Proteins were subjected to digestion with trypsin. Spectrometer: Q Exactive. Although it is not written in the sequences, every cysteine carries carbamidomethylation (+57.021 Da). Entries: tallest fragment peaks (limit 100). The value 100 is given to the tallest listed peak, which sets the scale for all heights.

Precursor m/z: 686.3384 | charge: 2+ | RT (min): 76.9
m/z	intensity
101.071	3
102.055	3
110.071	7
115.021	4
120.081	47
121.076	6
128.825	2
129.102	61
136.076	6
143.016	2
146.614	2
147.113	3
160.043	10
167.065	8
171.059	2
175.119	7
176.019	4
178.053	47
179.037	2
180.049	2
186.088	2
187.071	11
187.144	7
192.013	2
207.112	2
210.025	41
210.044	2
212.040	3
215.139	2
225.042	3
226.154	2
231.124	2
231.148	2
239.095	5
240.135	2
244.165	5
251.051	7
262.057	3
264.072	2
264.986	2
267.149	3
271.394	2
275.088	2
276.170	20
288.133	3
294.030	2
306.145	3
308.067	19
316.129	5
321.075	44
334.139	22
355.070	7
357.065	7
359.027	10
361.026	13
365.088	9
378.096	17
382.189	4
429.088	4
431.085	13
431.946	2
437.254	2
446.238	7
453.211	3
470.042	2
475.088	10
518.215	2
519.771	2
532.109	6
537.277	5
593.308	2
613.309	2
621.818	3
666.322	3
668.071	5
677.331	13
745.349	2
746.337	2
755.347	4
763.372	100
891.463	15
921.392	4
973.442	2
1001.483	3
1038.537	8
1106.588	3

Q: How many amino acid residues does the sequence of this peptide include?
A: 11 residues.

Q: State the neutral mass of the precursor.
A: That works out to 1370.662 Da: (m/z − 1.00728) × 2.

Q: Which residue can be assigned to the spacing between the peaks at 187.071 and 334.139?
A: Difference 147.068, in line with phenylalanine (F) (residue mass 147.068).

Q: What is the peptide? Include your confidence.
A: EGFFKPEYQAR - 0.99

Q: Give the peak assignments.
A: 175.119 [y1]; 537.277 [y4]; 666.322 [y5]; 763.372 [y6]; 382.189 [y6²⁺]; 891.463 [y7]; 446.238 [y7²⁺]; 1038.537 [y8]; 519.771 [y8²⁺]; 593.308 [y9²⁺]; 621.818 [y10²⁺]; 187.071 [b2]; 334.139 [b3]; 316.129 [b3-H2O]; 102.055 [a1]; 306.145 [a3]; 677.331 [precursor-H2O²⁺]; 101.071 [Q immonium]; 120.081 [F immonium]; 136.076 [Y immonium]

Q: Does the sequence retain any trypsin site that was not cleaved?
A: No site was missed.

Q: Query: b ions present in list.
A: b2 and b3.

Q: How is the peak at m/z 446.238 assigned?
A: m/z 446.238 is due to y7²⁺, that is, the last 7 residues (KPEYQAR), charge 2+.

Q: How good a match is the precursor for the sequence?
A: The deviation from the calculated m/z of 686.3382 is +0.3 ppm.